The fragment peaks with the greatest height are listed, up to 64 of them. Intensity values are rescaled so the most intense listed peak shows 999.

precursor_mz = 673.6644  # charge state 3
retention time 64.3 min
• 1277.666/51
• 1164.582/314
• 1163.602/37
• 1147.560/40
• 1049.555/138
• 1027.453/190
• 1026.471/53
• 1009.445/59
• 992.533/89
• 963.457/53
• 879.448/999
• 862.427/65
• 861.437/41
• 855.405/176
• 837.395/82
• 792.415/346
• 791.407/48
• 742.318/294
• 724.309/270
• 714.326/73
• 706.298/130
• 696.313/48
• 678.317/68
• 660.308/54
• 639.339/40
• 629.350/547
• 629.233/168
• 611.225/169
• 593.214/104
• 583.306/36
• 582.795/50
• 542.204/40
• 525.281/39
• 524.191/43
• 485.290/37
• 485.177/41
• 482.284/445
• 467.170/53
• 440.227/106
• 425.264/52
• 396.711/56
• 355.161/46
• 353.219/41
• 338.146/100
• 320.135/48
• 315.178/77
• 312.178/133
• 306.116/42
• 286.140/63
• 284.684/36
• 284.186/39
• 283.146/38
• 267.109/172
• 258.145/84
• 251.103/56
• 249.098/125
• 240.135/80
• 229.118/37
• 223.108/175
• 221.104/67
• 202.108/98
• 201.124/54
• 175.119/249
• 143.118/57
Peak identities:
ion	m/z
y1	175.12
internal-SI	201.12
internal-SY-CO	223.11
internal-LN(+0.98)	229.12
internal-GSI-H2O	240.14
b2-H2O	249.10
internal-SY	251.10
internal-GSI	258.15
b2	267.11
internal-LN(+0.98)G	286.14
b6-H2O++	306.12
y2	312.18
y5++	315.18
b3-H2O	320.14
b3	338.15
y6++	396.71
y3	425.26
y7++	440.23
b4-H2O	467.17
y4	482.28
b4	485.18
b5-H2O	524.19
y9++	525.28
b5	542.20
y10++	582.80
b6-H2O	611.23
b6	629.23
y5	629.35
y11++	639.34
b7-CH4SO	678.32
a7	714.33
b7-H2O	724.31
b7	742.32
b8-CH4SO	791.41
y6	792.42
b8-H2O	837.40
b8	855.41
y7-H2O	861.44
y7-NH3	862.43
y7	879.45
b10-CH4SO	963.46
y8	992.53
b10-H2O	1009.45
b10	1027.45
y9	1049.56
y10-NH3	1147.56
y10	1164.58
y11	1277.67
Call: EHAM(+15.99)GSILN(+0.98)GISYFGLHR (0.99)
Calculated mass: 2017.9680 Da; Error: +1.7 ppm; Bonds covered: 16 of 17; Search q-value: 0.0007; Precursor neutral mass: 2017.971 Da; Stretches of unproven order: E1-H2

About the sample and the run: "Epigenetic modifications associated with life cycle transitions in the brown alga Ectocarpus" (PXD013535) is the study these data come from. Sample organism: Ectocarpus siliculosus. Sample conditions: strain: Ec32; material: histones from isolated nuclei; extract: acid-extracted histones, SDS-PAGE gel band, protease digest. The protease used was trypsin. MS instrument: Q Exactive HF-X | fragmentation: HCD.